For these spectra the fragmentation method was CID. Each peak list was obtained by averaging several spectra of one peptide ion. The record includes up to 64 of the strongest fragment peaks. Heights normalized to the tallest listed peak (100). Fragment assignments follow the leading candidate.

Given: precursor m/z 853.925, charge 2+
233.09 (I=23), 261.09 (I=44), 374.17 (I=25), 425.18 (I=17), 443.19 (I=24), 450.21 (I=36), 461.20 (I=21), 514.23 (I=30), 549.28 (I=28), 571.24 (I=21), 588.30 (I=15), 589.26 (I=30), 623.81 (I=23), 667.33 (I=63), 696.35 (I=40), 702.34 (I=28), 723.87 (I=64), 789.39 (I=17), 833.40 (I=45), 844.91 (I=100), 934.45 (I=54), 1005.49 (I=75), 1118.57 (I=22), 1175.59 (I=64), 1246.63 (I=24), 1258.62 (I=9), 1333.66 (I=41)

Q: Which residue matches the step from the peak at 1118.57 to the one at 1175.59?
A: Gap: 57.02 | Match: glycine (G) | Residue mass: 57.02

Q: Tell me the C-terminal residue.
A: Residue: lysine (K).

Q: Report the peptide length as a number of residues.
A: Residue count: 16.

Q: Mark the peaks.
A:
mz,ion
450.21,y4
549.28,y5
696.35,y6
833.40,y7
934.45,y8
1005.49,y9
1118.57,y10
1175.59,y11
588.30,y11++
1246.63,y12
623.81,y12++
1333.66,y13
667.33,y13++
723.87,y14++
789.39,y15++
261.09,b2
374.17,b3
461.20,b4
589.26,b6
702.34,b7
443.19,b4-H2O
514.23,b5-H2O
571.24,b6-H2O
233.09,a2
844.91,parent-H2O++

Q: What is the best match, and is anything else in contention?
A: {"EMISAGLATHFVSSEK": "99%"}

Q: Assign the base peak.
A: You are looking at parent-H2O++ at m/z 844.91, which corresponds to the whole peptide after loss of water.